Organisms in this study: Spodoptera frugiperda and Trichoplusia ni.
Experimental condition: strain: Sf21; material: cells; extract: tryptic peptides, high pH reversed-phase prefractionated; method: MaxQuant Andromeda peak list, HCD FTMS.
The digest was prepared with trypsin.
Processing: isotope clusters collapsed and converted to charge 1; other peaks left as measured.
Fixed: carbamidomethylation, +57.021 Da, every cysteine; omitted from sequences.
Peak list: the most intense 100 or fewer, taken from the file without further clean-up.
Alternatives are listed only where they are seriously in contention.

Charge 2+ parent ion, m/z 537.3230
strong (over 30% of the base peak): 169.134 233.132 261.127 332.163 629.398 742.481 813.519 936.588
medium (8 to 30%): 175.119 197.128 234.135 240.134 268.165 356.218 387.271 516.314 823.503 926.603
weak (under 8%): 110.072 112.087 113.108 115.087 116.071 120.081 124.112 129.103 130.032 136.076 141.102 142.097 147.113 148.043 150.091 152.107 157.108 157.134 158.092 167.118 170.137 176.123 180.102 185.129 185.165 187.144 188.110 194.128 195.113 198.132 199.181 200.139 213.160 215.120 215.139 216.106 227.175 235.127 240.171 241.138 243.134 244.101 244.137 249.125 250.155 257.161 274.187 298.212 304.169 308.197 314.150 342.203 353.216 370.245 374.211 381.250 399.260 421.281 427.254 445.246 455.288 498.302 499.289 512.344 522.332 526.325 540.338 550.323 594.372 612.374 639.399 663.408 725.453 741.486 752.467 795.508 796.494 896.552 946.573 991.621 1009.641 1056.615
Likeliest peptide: M[+15.9949]LALLELVR, firm, 99%
Monoisotopic mass: 1072.6315 Da
Precursor mass error: -0.0 ppm
Cleavages seen: 8 of 8
Precursor neutral mass: 1072.631 Da
Order not fixed by the main ion series: none
Marked peaks: y1+ (175.119) | y2+ (274.187) | y3+ (387.271) | y4+ (516.314) | y5+ (629.398) | y6+ (742.481) | y7+ (813.519) | y8+ (926.603) | b2+ (261.127) | b3+ (332.163) | b4+ (445.246) | y1-H2O+ (157.108) | y1-NH3+ (158.092) | y2-NH3+ (257.161) | y3-NH3+ (370.245) | y4-H2O+ (498.302) | y4-NH3+ (499.289) | y5-NH3+ (612.374) | y6-NH3+ (725.453) | y7-H2O+ (795.508) | y7-NH3+ (796.494) | y8-NH3++ (455.288) | b2-CH4SO+ (197.128) | b3-CH4SO+ (268.165) | b3-H2O+ (314.150) | b4-CH4SO+ (381.250) | a2+ (233.132) | a3+ (304.169) | int LA-CO (157.134) | int LA (185.129) | int LV-CO (185.165) | int LL-CO (199.181) | int LV (213.160) | int LE-CO (215.139) | int LL (227.175) | int LE (243.134) | int LAL (298.212) | int ELV (342.203) | int LLE (356.218) | int ALLE (427.254) | imm. R-NH3 (112.087) | y1+ isotope (176.123) | b2-CH4SO+ isotope (198.132) | a2+ isotope (234.135) | int LE isotope (244.137)